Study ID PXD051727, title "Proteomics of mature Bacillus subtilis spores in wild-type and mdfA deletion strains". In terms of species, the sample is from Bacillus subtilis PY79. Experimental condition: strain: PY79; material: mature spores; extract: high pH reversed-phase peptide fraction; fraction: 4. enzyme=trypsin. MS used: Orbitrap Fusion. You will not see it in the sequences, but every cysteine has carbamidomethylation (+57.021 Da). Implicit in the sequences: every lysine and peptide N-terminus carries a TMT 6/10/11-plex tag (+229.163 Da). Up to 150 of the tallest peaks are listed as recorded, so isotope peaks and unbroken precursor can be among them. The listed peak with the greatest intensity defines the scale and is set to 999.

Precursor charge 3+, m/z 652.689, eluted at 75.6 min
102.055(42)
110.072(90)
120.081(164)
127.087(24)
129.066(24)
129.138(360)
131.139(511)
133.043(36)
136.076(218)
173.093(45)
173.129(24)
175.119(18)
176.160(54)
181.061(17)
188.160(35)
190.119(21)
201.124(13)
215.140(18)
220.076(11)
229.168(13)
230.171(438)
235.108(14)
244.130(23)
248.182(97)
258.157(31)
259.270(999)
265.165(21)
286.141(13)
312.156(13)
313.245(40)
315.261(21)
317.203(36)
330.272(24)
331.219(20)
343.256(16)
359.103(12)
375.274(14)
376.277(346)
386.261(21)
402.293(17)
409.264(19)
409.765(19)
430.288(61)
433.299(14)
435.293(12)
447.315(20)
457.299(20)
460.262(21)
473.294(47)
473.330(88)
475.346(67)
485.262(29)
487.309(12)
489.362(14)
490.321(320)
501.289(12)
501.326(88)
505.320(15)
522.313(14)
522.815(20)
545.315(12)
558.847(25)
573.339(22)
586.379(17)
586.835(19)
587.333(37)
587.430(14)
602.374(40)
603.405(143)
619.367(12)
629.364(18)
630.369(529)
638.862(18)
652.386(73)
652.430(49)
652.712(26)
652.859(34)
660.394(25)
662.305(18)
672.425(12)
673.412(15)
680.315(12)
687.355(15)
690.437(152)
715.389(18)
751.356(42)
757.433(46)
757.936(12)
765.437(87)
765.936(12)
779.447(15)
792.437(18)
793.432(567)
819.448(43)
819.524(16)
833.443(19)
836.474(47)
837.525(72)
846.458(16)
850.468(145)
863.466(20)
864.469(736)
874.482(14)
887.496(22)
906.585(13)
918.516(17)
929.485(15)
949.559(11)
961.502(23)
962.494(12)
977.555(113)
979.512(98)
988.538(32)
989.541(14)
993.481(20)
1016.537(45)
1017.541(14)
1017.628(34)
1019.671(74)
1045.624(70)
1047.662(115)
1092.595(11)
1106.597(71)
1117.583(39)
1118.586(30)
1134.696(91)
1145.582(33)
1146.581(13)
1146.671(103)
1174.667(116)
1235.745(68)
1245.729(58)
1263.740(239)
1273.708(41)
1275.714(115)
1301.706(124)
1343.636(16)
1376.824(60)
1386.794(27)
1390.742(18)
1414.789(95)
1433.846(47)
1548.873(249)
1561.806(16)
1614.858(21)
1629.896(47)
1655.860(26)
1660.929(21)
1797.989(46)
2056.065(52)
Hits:
1. SIAEYAIECSLNK - 99%
PTMs: only the fixed ones
Taxon: Bacillus subtilis
Peak assignments: 376.28 = y1; 490.32 = y2; 603.41 = y3; 690.44 = y4; 850.47 = y5; 979.51 = y6; 1092.60 = y7; 317.20 = b1; 430.29 = b2; 501.33 = b3; 630.37 = b4; 793.43 = b5; 864.47 = b6; 977.56 = b7; 1106.60 = b8; 473.29 = y2-NH3; 586.38 = y3-NH3; 672.43 = y4-H2O; 673.41 = y4-NH3; 833.44 = y5-NH3; 961.50 = y6-H2O; 846.46 = b6-H2O; 402.29 = a2; 473.33 = a3; 602.37 = a4; 765.44 = a5; 836.47 = a6; 949.56 = a7; 173.13 = int. SL-CO; 201.12 = int. SL; 235.11 = int. YA; 102.06 = immonium E; 133.04 = immonium C(cam); 136.08 = immonium Y; 230.17 = tag ion; 129.14 = reporter; 131.14 = reporter